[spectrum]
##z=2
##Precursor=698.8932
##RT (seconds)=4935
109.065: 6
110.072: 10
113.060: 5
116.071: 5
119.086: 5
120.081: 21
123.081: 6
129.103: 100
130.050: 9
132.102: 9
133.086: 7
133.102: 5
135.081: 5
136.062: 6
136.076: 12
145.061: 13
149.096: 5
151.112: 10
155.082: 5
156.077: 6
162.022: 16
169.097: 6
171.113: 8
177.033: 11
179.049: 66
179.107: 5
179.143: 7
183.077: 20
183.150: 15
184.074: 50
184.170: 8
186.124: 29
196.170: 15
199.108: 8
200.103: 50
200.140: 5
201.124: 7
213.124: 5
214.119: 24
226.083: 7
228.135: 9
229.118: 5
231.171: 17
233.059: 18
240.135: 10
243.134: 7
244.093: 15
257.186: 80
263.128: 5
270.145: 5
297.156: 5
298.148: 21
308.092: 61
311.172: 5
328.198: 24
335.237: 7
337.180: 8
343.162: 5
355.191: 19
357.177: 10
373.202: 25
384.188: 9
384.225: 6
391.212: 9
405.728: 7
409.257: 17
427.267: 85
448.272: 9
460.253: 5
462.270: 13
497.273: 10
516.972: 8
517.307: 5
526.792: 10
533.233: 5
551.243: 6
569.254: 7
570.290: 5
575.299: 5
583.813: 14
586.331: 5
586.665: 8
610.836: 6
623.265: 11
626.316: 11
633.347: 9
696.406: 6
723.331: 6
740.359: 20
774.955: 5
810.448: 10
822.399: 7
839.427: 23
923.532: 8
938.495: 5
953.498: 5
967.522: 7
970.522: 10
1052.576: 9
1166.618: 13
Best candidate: AQKVPTANLENVL (99%)
Chemical formula: C61H105N17O20 | Calculated monoisotopic mass: 1395.7722 Da | Protein: Vitamin D-binding protein (Gc, P21614) | Species: Mus musculus | Neutral mass: 1395.772 Da
Annotation: 132.102 is y1+, 183.077 is b2-NH3+, 200.103 is b2+, 231.171 is y2+, 270.145 is internal PTA, 311.172 is b3-NH3+, 328.198 is b3+, 343.162 is internal ENV, 357.177 is internal NLE, 384.188 is internal PTAN, 405.728 is b8++, 409.257 is b4-H2O+, 427.267 is b4+, 462.270 is b9++, 497.273 is internal PTANL, 526.792 is b10++, 575.299 is b11-NH3++, 583.813 is b11++, 626.316 is internal PTANLE, 633.347 is b12++, 696.406 is b7+, 810.448 is b8+, 923.532 is b9+, 953.498 is y9-NH3+, 970.522 is y9+, 1052.576 is b10+, 1166.618 is b11+

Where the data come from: Source species: Mus musculus. Peptides analyzed as is, no protease digest. Acquired with HCD fragmentation.